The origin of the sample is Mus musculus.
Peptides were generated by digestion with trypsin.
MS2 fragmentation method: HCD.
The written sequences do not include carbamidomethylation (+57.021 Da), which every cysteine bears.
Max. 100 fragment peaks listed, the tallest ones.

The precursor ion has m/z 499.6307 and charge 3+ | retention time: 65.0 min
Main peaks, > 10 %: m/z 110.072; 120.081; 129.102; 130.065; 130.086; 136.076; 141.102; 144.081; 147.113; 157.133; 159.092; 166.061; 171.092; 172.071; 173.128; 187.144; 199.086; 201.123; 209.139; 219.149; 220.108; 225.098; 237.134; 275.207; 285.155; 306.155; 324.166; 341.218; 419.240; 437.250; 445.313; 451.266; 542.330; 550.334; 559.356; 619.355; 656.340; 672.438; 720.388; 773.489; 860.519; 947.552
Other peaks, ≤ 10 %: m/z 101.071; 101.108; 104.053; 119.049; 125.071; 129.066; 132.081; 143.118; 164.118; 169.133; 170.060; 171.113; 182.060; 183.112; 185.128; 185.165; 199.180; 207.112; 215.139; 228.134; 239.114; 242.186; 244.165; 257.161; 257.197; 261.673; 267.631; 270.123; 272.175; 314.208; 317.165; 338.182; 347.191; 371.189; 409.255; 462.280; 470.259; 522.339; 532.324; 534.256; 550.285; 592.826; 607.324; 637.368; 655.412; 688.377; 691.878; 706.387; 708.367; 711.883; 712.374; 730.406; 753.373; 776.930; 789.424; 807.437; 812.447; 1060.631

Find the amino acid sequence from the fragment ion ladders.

Precursor at m/z 499.6307 and 3+, hence neutral mass 1495.870 Da.

Take water plus a proton (19.018) as the start and read the y series from the C-terminus:
y1 147.113: +128.095 = K
y2 275.207: +128.094 = K
y4 445.313: +170.106 = a gap that fits A + V, or G + L/I (order open)
y5 559.356: +114.043 = N
y6 672.438: +113.082 = L/I
y7 773.489: +101.051 = T
y8 860.519: +87.030 = S
y9 947.552: +87.033 = S
y10 1060.631: +113.079 = L/I
Interval from the last y ion to the full peptide (MH+): 436.25 = an unresolved gap

From a start of one proton (1.007), the b ions read from the N-terminal end:
b2 237.134: +236.127 = a gap that fits H + V (order open)
b3 324.166: +87.032 = S
b4 437.250: +113.084 = L/I
b5 550.334: +113.084 = L/I
b6 637.368: +87.034 = S

Together the steps give {236.127}SLLSSTLN{170.106}KK, with each open stretch written as its mass. Each L may be isoleucine.

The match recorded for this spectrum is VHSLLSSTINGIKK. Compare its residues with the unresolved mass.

The gap of 236.127 is VH, calculated 236.127.
The gap of 170.106 is GI, calculated 170.106.
Whole peptide: calculated 1495.872 Da, measured 1495.870.

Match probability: 99%
Peak assignments: 101.108 -> imm K | 110.072 -> imm H | 129.102 -> y1-H2O | 130.086 -> y1-NH3 | 147.113 -> y1 | 209.139 -> a2 | 237.134 -> b2 | 257.197 -> y2-H2O | 275.207 -> y2 | 285.155 -> internal-ING | 306.155 -> b3-H2O | 314.208 -> internal-SLL | 324.166 -> b3 | 338.182 -> internal-HSL | 409.255 -> a4 | 419.240 -> b4-H2O | 437.250 -> b4 | 445.313 -> y4 | 451.266 -> internal-HSLL | 522.339 -> a5 | 532.324 -> b5-H2O | 542.330 -> y5-NH3 | 550.334 -> b5 | 559.356 -> y5 | 619.355 -> b6-H2O | 637.368 -> b6 | 655.412 -> y6-NH3 | 672.438 -> y6 | 706.387 -> b7-H2O | 773.489 -> y7 | 807.437 -> b8-H2O | 860.519 -> y8 | 947.552 -> y9 | 1060.631 -> y10